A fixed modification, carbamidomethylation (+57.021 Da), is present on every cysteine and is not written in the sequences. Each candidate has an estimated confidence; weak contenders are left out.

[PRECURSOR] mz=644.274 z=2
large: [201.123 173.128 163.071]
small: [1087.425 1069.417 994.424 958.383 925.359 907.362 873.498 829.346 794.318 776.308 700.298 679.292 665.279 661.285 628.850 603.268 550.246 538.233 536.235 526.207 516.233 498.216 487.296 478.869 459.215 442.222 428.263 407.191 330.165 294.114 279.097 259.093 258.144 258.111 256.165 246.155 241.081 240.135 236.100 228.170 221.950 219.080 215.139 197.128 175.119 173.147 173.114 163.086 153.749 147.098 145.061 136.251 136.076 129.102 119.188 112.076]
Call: SLEEEKYDMSG, probability 99%
Mods: none; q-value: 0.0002; Protein: Caspase-14 (CASP14, P31944); Location: 6-16; Species: Homo sapiens; Neutral mass: 1286.533 Da
Peak annotations:
m/z 136.076: immonium Y
m/z 145.061: y2-H2O
m/z 163.071: y2
m/z 173.128: a2
m/z 201.123: b2
m/z 219.080: internal MS
m/z 240.135: internal EK-H2O
m/z 241.081: internal EE-H2O
m/z 258.144: internal EK
m/z 259.093: internal EE
m/z 279.097: internal YD
m/z 294.114: y3
m/z 330.165: b3
m/z 407.191: internal KYD
m/z 459.215: b4
m/z 516.233: internal EEEK
m/z 536.235: internal EKYD
m/z 538.233: internal KYDM
m/z 700.298: y6
m/z 829.346: y7
m/z 958.383: y8
m/z 994.424: b8
m/z 1069.417: y9-H2O
m/z 1087.425: y9

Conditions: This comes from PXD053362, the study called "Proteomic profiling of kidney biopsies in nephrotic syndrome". The sample was sourced from Homo sapiens. Conditions of this sample: material: laser-microdissected kidney biopsy tissue (FFPE); clinical group: idiopathic nephrotic syndrome. The proteins were cleaved with trypsin. Tandem mass spectra were obtained on Orbitrap Exploris 480 by means of HCD fragmentation.